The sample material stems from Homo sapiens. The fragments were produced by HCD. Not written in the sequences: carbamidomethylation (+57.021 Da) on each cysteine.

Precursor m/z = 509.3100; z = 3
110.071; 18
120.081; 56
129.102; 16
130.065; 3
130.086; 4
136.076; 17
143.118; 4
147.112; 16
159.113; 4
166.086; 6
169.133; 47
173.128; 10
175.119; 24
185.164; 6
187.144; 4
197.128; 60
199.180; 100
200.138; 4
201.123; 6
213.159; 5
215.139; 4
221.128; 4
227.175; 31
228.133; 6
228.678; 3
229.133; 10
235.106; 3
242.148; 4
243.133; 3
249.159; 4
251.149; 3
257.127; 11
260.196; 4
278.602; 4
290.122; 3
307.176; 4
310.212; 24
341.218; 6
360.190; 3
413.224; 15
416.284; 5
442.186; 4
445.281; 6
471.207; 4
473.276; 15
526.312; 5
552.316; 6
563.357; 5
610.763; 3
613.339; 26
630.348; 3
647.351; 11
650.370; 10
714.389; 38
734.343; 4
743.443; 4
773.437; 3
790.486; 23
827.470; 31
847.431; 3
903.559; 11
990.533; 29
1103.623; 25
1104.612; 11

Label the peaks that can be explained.
| m/z | ion |
|---|---|
| 175.119 | y1 +R |
| 413.224 | y3 +TH |
| 526.312 | y4 +L |
| 613.339 | y5 +S |
| 307.176 | y5++ |
| 714.389 | y6 +T |
| 827.470 | y7 +L |
| 990.533 | y8 +Y |
| 1103.623 | y9 +L |
| 552.316 | y9++ |
| 650.370 | y11++ +PV |
| 227.175 | b2 +II |
| 199.180 | a2 |
| 169.133 | internal-PV-CO |
| 173.128 | internal-SL-CO |
| 185.164 | internal-VL-CO |
| 187.144 | internal-LT-CO |
| 197.128 | internal-PV |
| 201.123 | internal-SL |
| 213.159 | internal-VL |
| 215.139 | internal-LT |
| 310.212 | internal-IPV |
| 473.276 | internal-PVLY |
| 110.071 | H immonium |
| 136.076 | Y immonium |

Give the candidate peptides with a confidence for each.
1. IIPVLYLTSLTHR (99%)

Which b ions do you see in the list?
b2.

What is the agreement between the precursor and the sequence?
The calculated m/z equals 509.3082; accordingly, the error equals +3.5 ppm.

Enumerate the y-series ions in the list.
y1, y3, y4, y5, y6, y7, y8, y9 and y11.

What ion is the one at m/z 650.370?
m/z 650.370 is due to y11++, that is, the last 11 residues (PVLYLTSLTHR), charge 2+.